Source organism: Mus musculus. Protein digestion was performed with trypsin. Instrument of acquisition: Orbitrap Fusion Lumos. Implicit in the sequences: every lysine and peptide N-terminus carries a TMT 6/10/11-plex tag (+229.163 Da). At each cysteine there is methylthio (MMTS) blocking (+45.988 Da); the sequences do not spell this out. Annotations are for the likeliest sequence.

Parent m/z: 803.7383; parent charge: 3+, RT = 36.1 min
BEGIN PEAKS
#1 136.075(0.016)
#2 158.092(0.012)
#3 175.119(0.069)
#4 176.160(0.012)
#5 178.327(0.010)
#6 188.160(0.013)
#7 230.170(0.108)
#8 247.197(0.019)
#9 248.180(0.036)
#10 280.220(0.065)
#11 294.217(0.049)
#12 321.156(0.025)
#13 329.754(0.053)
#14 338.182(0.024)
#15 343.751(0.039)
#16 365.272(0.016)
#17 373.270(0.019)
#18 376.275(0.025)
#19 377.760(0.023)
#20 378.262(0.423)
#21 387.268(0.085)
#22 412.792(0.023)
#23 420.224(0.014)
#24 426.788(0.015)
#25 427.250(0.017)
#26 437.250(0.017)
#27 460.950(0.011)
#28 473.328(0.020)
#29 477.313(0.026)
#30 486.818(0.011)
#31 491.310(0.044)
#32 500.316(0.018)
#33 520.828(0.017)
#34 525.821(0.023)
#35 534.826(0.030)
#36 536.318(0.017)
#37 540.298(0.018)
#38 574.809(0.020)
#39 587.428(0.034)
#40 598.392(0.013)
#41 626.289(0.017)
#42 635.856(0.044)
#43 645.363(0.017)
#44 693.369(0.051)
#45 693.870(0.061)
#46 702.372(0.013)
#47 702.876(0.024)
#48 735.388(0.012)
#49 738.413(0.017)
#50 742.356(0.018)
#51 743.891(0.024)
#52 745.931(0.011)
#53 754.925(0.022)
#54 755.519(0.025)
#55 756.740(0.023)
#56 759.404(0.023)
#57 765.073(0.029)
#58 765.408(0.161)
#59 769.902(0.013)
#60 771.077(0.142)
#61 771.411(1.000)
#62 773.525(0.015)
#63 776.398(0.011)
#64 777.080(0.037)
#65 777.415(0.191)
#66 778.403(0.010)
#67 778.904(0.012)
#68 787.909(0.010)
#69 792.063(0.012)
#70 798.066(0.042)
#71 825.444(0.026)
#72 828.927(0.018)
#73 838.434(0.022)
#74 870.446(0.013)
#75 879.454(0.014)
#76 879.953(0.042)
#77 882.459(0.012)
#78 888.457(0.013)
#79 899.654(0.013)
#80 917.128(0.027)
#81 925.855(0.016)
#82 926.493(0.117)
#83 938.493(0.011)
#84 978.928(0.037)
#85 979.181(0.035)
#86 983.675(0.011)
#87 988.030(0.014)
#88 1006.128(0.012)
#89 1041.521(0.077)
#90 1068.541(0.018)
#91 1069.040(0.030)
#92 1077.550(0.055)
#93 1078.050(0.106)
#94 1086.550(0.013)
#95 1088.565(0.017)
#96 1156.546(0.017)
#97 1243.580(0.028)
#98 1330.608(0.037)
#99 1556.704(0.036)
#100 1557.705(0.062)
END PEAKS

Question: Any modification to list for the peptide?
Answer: Yes. Modification list: phosphorylation on S3.

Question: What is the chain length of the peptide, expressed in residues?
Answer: Residues: 17.

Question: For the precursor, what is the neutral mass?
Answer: Using (m/z − 1.00728) × 3, the mass is 2408.193 Da.

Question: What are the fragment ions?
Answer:
y(1) +R	175.12
y(2) +Y	338.18
y(3) +V	437.25
y(4) +V	536.32
y(6) +TT	738.41
y(7) +S	825.44
y(8) +T	926.49
y(9) +D	1041.52
y(10) +D	1156.55
y(11) +S	1243.58
y(12) +S	1330.61
y(14) +PE	1556.70
b(1) +K	587.43
b(1)^2	294.22
b(2)^2 +V	343.75
b(3)^2 +S[+79.9663]	427.25
b(5)^2 +PE	540.30
b(9)^2	742.36
y(1)-NH3	158.09
y(2)-NH3	321.16
y(3)-NH3	420.22
b(3)-H3PO4	755.52
b(3)-H3PO4^2	378.26
b(4)-H3PO4^2	426.79
b(5)-H3PO4^2	491.31
b(6)-H3PO4^2	534.83
b(6)-H2O^2	574.81
b(8)-H3PO4^2	635.86
b(9)-H3PO4^2	693.37
b(10)-H3PO4^2	743.89
b(13)-H3PO4^2	888.46
precursor-H3PO4^3	771.08
precursor-NH3^3	798.07
Y immonium	136.08
intact tag	230.17
b(9)-H3PO4^2 13C	693.87
y(14) 13C	1557.71

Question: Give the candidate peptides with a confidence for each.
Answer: KVS[+79.9663]PESSDDTSTTVVYR
How sure: very high